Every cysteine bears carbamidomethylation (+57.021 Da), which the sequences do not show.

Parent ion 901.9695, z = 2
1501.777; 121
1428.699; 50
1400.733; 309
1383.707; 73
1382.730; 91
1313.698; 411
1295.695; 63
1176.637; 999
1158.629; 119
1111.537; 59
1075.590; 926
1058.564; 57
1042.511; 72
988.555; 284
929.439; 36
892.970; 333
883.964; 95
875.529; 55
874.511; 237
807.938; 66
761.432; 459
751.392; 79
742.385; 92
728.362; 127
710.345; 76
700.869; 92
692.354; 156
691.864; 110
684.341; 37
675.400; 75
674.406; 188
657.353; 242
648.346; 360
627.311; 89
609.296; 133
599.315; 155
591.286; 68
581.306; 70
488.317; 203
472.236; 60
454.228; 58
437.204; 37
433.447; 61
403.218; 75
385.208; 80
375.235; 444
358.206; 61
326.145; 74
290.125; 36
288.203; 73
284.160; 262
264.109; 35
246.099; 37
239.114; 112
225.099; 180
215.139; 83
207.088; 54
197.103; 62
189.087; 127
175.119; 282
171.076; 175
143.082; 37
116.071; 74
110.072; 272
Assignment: STLTSHTSNLSWISIR, probability 0.99
PTMs: none
Elemental formula: C78H127N23O26
Mass error: -4.3 ppm
Share of listed intensity explained: 92%
From protein: Melanopsin (OPN4, Q9UHM6)
Location: 391-406
Taxon: Homo sapiens
Measured neutral mass: 1801.924 Da
Fragment ions: y1 = 175.119, y2 = 288.203, y3 = 375.235, y4 = 488.317, y5 = 674.406, y6 = 761.432, y7 = 874.511, y8 = 988.555, y9 = 1075.590, y10 = 1176.637, y11 = 1313.698, y11++ = 657.353, y12 = 1400.733, y12++ = 700.869, y13 = 1501.777, y13++ = 751.392, y14++ = 807.938, b2 = 189.087, b4 = 403.218, b6 = 627.311, b7 = 728.362, b9 = 929.439, b10 = 1042.511, b13 = 1428.699, y3-NH3 = 358.206, y9-NH3 = 1058.564, y10-H2O = 1158.629, y11-H2O = 1295.695, y11-H2O++ = 648.346, y12-H2O = 1382.730, y12-NH3 = 1383.707, y12-H2O++ = 691.864, y12-NH3++ = 692.354, y13-H2O++ = 742.385, b2-H2O = 171.076, b3-H2O = 284.160, b4-H2O = 385.208, b5-H2O = 472.236, b6-H2O = 609.296, b7-H2O = 710.345, b11-H2O = 1111.537, a6 = 599.315, parent-H2O++ = 892.970, internal-SH-CO = 197.103, internal-SH-H2O = 207.088, internal-TL = 215.139, internal-SH = 225.099, internal-HT = 239.114, internal-TSH = 326.145, imm H = 110.072

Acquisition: Derived from Homo sapiens. Proteolytic enzyme: trypsin. Peptide fragmentation: HCD.